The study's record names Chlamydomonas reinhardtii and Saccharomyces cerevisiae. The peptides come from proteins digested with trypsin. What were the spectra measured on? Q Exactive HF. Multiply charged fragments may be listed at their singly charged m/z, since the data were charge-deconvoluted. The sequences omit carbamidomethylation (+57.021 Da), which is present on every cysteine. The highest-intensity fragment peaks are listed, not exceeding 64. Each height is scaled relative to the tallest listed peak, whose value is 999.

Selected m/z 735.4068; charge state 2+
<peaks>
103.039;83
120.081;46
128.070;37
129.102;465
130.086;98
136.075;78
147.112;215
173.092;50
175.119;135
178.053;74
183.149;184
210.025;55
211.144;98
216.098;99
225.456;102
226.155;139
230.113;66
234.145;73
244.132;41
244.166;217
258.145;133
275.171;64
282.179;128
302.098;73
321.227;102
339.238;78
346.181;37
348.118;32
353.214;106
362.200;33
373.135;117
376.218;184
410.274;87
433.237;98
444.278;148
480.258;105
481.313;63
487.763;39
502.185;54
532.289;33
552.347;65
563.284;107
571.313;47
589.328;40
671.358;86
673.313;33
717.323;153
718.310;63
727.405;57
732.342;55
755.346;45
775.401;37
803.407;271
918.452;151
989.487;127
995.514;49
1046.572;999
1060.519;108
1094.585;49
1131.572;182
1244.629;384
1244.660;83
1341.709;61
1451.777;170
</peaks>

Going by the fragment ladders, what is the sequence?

With a charge of 2+, the precursor at m/z 735.4068 amounts to 1468.799 Da as a neutral molecule.

y ladder, read from the C-terminal end, beginning with water plus a proton (19.018):
y1 147.112: +128.094 = K
y2 275.171: +128.059 = Q
y3 376.218: +101.047 = T
y5 589.328: +213.110 = possibly G + R, or N + V
y 918.452: +329.124 = a gap, left open
y 989.487: +71.035 = A
y 1060.519: +71.032 = A
y 1131.572: +71.053 = A
y 1244.660: +113.088 = L/I
y 1341.709: +97.049 = P
Going from the last y ion to the whole peptide (MH+): 128.10 = K

For the b series, read from the N-terminus and start from a proton (1.007):
b2 226.155: +225.148 = possibly K + P
b3 339.238: +113.083 = L/I
b4 410.274: +71.036 = A
b5 481.313: +71.039 = A
b6 552.347: +71.034 = A
b 995.514: +443.167 = a gap, left open
b 1094.585: +99.071 = V
Subtract the last b ion from the whole peptide (MH+, less water): 357.21 = a gap, left open

From b 995.514, y 589.328 and the neutral mass: 114.03 = N

Result: KPLAAA(329.124 Da)NVTQK, incomplete where a mass is shown. I and L are not distinguished.

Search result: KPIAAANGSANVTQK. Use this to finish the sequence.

The gap of 329.124 is NGSA, calculated 329.134.
Peptide mass: 1468.800 Da (calculated).

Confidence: 0.99
Fragment assignments: 129.102 y1-H2O; 130.086 y1-NH3; 147.112 y1; 216.098 internal GSA; 226.155 b2; 258.145 y2-NH3; 275.171 y2; 282.179 internal PIA; 321.227 b3-H2O; 339.238 b3; 376.218 y3; 410.274 b4; 481.313 b5; 552.347 b6; 571.313 y5-H2O; 589.328 y5; 671.358 y14(2+); 918.452 y9; 989.487 y10; 995.514 b11; 1060.519 y11; 1094.585 b12; 1131.572 y12; 1244.660 y13; 1341.709 y14